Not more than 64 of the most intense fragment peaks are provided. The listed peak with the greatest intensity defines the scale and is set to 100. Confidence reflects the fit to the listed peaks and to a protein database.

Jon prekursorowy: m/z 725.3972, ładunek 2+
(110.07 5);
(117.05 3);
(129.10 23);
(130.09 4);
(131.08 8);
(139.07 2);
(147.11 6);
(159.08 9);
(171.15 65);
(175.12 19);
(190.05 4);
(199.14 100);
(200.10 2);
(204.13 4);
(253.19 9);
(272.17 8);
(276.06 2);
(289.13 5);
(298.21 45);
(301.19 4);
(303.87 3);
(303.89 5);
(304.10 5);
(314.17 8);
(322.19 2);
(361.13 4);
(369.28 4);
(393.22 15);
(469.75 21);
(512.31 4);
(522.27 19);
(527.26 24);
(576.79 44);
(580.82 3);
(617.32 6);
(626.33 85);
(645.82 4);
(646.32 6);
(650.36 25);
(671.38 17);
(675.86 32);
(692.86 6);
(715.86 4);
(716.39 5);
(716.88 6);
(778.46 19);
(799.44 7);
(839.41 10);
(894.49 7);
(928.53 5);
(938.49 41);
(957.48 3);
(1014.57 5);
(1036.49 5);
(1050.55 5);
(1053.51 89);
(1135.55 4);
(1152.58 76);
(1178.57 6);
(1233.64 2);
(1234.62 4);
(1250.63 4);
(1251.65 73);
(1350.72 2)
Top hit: VVVVDC[Carbamidomethyl]KKEAFR
Estimated probability: 99%
Modified residues: carbamidomethylation on C6; Elemental formula: C64H108N18O18S; Precursor error: -0.8 ppm; Bonds covered: 11 of 11; Precursor neutral mass: 1448.780 Da; Order taken from the database: none
Assignments: b2 199.14, y8 1053.51, y10²⁺ 626.33, y9 1152.58, y10 1251.65, a2 171.15, b3 298.21, y9²⁺ 576.79, y7 938.49, y11²⁺ 675.86, y5 650.36, y8²⁺ 527.26, y7²⁺ 469.75, y4 522.27, y1 175.12, y6 778.46, y3 393.22, int. VVD 314.17, y10-H2O²⁺ 617.32, prec-NH3²⁺ 716.88, int. C[Carbamidomethyl]K 289.13, y8-NH3 1036.49, b8 928.53, prec-H2O²⁺ 716.39, y10-NH3 1234.62, y9-NH3 1135.55, b5 512.31, y10-H2O 1233.64, y11 1350.72, int. DC[Carbamidomethyl] 276.06, y2 322.19

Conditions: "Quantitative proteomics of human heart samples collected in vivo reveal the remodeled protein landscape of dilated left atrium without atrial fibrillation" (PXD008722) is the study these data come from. The sample was obtained from Homo sapiens. Sample details: material: right atrium biopsy; clinical group: mitral valve regurgitation; fraction: 1. The protease here was trypsin. Which instrument and fragmentation? Q Exactive and HCD.